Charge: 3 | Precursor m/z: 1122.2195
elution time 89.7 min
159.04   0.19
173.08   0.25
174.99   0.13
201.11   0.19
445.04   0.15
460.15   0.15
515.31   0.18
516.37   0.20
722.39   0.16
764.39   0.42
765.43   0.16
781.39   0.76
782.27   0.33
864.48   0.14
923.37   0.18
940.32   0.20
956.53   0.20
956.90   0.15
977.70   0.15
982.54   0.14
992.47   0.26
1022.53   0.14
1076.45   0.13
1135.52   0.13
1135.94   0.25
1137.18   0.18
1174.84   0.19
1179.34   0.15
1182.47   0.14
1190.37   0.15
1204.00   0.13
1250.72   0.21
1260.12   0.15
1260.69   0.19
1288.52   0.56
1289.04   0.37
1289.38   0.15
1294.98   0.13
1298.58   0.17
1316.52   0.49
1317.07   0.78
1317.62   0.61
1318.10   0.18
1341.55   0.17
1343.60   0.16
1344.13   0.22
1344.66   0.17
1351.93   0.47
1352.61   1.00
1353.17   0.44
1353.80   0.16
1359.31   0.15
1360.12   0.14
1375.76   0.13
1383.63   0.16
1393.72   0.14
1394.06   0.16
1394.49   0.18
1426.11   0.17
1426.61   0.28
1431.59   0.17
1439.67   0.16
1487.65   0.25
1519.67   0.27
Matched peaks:
* 174.99 = y1 +R
* 781.39 = y7
* 1250.72 = y11
* 956.53 = y16^2+
* 992.47 = y17^2+ +A
* 1260.12 = y22^2+
* 1288.52 = y23^2+ +G
* 1317.07 = y24^2+ +G
* 1352.61 = y25^2+ +A
* 1426.11 = y26^2+ +M(ox)
* 201.11 = b2 +SL
* 515.31 = b4 +QW
* 1341.55 = b24^2+
* 764.39 = y7-17
* 173.08 = a2
* 1135.52 = y10 or y20^2+
* 159.04 = imm. W
* 765.43 = y7-17 isotope
* 782.27 = y7 isotope
Top hit: SLQWM(ox)AGGTFTGEALQYTRDQLLPPSPNNR (fairly confident, 90%)
Modified residues: oxidation on M5
Chemical formula: C147H226N42O47S
Mass error: +1.8 ppm
Backbone bonds with an ion: 12 of 29
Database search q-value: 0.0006
From protein: Collagen alpha-1(VI) chain (COL6A1, P12109)
Protein's organism: Homo sapiens
Neutral mass: 3363.637 Da
Order taken from the database: S1-L2, Q3-W4, T9-E13, L15-R19, D20-L23, P25-N29

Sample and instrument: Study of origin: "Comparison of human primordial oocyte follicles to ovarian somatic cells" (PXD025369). The sample was taken from Homo sapiens. Recorded for this sample: clinical group: ovarian surgery patients. The digestion used trypsin. Instrument used: Orbitrap Eclipse. Fragmentation used: HCD. MS2 resolution: low (0.5 m/z tolerance).